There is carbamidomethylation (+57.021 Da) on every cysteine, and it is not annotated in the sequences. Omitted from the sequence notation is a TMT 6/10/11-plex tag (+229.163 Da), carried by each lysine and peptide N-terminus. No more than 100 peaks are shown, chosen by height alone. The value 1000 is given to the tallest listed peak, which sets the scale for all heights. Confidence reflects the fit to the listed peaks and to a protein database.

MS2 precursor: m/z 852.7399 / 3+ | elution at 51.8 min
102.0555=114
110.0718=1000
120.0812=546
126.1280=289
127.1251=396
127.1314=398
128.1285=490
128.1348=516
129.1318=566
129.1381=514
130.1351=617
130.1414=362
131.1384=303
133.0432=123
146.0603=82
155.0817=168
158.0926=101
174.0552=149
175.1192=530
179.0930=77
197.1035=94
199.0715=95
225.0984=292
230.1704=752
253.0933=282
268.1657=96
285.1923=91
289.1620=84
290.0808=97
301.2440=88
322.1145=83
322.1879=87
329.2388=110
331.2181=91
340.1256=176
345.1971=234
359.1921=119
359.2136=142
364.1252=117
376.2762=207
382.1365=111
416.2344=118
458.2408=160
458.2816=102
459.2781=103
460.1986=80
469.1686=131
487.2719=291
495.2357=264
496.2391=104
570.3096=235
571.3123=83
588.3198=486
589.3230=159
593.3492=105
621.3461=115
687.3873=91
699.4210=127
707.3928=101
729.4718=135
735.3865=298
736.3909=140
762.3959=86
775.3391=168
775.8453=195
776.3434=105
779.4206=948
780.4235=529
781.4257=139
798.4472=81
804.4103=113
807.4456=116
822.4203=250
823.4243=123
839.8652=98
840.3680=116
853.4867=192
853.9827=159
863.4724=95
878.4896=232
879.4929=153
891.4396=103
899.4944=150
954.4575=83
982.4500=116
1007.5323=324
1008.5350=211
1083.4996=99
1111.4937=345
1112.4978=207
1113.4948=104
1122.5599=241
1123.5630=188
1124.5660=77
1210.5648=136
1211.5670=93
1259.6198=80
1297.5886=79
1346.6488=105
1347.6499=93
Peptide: EGATFSCEVSHDEVPGLW(+3.99)FR [very likely]
Theoretical neutral mass: 2555.1954 Da; Share of listed intensity explained: 86%; Cleavages seen: 16 of 19; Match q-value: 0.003; Protein: non-specific serine/threonine protein kinase (Obscn, J9JIB2); Organism: Mus musculus; Precursor neutral mass: 2555.198 Da
Fragment ions: 110.07 = imm(H), 779.42 = y6, 230.17 = intact tag, 130.14 = reporter ion, 129.13 = reporter ion, 120.08 = imm(F), 175.12 = y1, 780.42 = y6 M+1, 128.13 = reporter ion, 129.14 = reporter ion, 128.13 = reporter ion, 588.32 = b4, 127.13 = reporter ion, 127.13 = reporter ion, 130.14 = reporter ion, 1111.49 = b8, 1007.53 = y8, 131.14 = reporter ion, 735.39 = b5, 225.10 = int SH, 487.27 = b3, 126.13 = reporter ion, 253.09 = int HD, 495.24 = y3-NH3, 822.42 = b6, 1122.56 = y9, 570.31 = b4-H2O, 878.49 = y7, 1008.54 = y8 M+1, 1112.50 = b8 M+1, 775.85 = b12++ M+1, 1123.56 = y9 M+1, 340.13 = int SHD, 775.34 = b12++, 155.08 = int PG, 458.24 = int PGLW(+3.99), 589.32 = b4 M+1, 879.49 = y7 M+1, 359.21 = b1, 736.39 = b5 M+1, 781.43 = y6 M+2, 1210.56 = b9, 469.17 = int SHDE, 133.04 = imm(C(cam)), 823.42 = b6 M+1, 416.23 = b2, 364.13 = int HDE-H2O, 840.37 = b13++ M+1, 982.45 = b7, 102.06 = imm(E), 804.41 = b6-H2O, 382.14 = int HDE, 1346.65 = y11, 776.34 = b12++ M+2, 1113.49 = b8 M+2, 496.24 = y3-NH3 M+1, 459.28 = a3, 158.09 = y1-NH3, 707.39 = a5, 1083.50 = a8, 839.87 = b13++, 290.08 = int CE, 268.17 = int PGL, 197.10 = int SH-CO, 1211.57 = b9 M+1, 1347.65 = y11 M+1, 331.22 = a1, 322.19 = y2, 762.40 = y6-NH3, 571.31 = b4-H2O M+1, 954.46 = a7, 322.11 = int SHD-H2O, 1259.62 = y10, 1297.59 = b10, 1124.57 = y9 M+2

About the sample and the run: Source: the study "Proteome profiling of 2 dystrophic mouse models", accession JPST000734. The sample is from Mus musculus. Sample details: strain: C57BL/6 background; material: tibialis anterior muscle; health: mixed: healthy and Duchenne muscular dystrophy models; time: 16 weeks of age; multiplexed genotypes: wild type, mdx, mdx52 (3 mice each); fraction: IEF fraction 36. Enzymatic digestion was performed using trypsin. Measured on Q Exactive (HCD).